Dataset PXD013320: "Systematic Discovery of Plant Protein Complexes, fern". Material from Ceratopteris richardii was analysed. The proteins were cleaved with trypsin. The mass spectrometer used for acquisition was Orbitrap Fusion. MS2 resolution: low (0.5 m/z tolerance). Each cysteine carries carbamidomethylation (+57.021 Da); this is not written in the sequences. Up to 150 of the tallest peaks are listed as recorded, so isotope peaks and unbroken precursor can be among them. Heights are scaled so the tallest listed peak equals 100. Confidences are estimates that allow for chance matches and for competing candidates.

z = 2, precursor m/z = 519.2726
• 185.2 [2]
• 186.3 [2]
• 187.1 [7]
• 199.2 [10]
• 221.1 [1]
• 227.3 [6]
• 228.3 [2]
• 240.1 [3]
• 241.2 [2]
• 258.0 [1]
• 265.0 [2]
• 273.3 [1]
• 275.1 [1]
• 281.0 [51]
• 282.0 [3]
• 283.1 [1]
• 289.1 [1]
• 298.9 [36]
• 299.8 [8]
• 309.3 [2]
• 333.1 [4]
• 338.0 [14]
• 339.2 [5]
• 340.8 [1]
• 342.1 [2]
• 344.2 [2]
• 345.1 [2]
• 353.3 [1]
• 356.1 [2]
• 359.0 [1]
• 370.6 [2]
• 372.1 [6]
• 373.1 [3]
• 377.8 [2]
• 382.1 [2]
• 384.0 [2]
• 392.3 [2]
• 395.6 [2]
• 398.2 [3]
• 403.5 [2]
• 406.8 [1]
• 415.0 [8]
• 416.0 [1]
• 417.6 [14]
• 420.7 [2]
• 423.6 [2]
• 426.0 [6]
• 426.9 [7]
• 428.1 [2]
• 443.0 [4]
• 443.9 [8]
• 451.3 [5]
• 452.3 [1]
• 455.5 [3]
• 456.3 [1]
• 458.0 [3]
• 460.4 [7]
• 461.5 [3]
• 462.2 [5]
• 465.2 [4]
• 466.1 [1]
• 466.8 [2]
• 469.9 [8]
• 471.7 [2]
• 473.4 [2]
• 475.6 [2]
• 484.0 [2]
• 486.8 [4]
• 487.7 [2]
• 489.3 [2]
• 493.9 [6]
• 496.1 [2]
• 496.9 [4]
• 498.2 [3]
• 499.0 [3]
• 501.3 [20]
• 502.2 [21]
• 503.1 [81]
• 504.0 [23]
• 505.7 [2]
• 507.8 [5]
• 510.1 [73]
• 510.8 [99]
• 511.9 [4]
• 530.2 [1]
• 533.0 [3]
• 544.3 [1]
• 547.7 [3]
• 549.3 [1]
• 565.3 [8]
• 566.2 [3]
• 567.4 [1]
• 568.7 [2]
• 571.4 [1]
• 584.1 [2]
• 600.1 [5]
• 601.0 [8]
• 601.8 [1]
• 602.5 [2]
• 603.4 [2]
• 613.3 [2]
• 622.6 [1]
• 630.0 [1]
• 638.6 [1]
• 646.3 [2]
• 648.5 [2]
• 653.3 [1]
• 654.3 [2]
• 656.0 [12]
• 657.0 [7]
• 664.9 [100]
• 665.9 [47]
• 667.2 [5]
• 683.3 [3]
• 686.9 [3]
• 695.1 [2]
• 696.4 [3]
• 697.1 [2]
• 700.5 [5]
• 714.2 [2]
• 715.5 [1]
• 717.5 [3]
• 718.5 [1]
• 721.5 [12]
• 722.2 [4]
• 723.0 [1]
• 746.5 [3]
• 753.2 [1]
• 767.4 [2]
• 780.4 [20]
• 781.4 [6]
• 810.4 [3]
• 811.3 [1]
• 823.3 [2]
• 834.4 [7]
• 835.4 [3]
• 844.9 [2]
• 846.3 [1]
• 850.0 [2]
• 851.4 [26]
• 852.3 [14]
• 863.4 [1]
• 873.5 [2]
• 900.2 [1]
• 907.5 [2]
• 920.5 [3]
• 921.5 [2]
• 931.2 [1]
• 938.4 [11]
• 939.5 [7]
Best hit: VSANTNIYR
Est. probability: 0.99
Other contenders: none found
Molecular formula: C44H72N14O15 | Share of listed intensity explained: 21% | Bonds covered: 7 of 8 | Organism: Ceratopteris richardii | Order taken from the database: Y8-R9
Peak assignments: 338.0 = y2; 451.3 = y3; 565.3 = y4; 780.4 = y6; 851.4 = y7; 938.4 = y8; 187.1 = b2; 372.1 = b4; 834.4 = y7-NH3; 920.5 = y8-H2O; 240.1 = b3-H2O; 683.3 = b7-NH3; 510.1 = prec-H2O^2; 452.3 = y3 M+1; 566.2 = y4 M+1; 781.4 = y6 M+1; 852.3 = y7 M+1; 921.5 = y8-H2O M+1; 939.5 = y8 M+1